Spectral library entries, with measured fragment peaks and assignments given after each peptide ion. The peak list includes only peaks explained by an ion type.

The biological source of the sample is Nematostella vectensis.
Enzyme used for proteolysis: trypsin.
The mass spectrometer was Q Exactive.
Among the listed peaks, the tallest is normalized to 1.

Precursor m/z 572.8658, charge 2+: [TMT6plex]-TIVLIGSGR
"112.087","0.18" "imm R-17"
"157.108","0.05" "y1-18"
"158.092","0.33" "y1-17"
"175.118","0.52" "y1"
"213.159","0.08" "int(IV)"
"215.113","0.22" "y2-17"
"230.169","0.85" "whole tag"
"232.140","0.07" "y2"
"302.144","0.11" "y3-17"
"303.221","0.18" "a1"
"319.171","0.05" "y3"
"326.242","0.07" "int(IVL)"
"331.216","0.47" "b1"
"359.166","0.18" "y4-17"
"376.192","0.18" "y4"
"416.305","0.10" "a2"
"426.289","0.06" "b2-18"
"444.300","0.41" "b2"
"472.249","0.08" "y5-17"
"489.276","0.16" "y5"
"515.372","0.07" "a3"
"543.367","0.75" "b3"
"602.359","0.24" "y6"
"628.457","0.06" "a4"
"656.451","1.00" "b4"
"701.427","0.34" "y7"
"769.535","0.24" "b5"
"814.510","0.39" "y8"
"826.556","0.17" "b6"
"913.588","0.07" "b7"
Posterior probability: 0.99

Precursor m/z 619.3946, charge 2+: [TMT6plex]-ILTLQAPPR
"101.071","0.09" "imm Q"
"112.087","0.10" "imm R-17"
"157.108","0.04" "y1-18"
"169.097","0.04" "int(AP)"
"175.118","0.22" "y1"
"195.112","0.03" "int(PP)"
"215.138","0.02" "int(LT)"
"230.169","1.00" "whole tag"
"242.149","0.03" "int(LQ)"
"255.144","0.18" "y2-17"
"272.171","0.06" "y2"
"315.258","0.36" "a1"
"343.197","0.02" "int(TLQ)"
"343.253","0.49" "b1"
"351.213","0.04" "y3-18"
"352.197","0.70" "y3-17"
"369.223","0.29" "y3"
"423.234","0.06" "y4-17"
"428.342","0.04" "a2"
"440.260","0.13" "y4"
"456.337","0.24" "b2"
"539.374","0.07" "b3-18"
"557.384","0.30" "b3"
"568.318","0.08" "y5"
"642.473","0.03" "a4"
"652.457","0.05" "b4-18"
"670.468","0.29" "b4"
"681.402","0.12" "y6"
"770.532","0.07" "a5"
"782.449","0.27" "y7"
"798.526","0.56" "b5"
"841.568","0.05" "a6"
"869.562","0.45" "b6"
"895.532","0.64" "y8"
Posterior probability: 0.99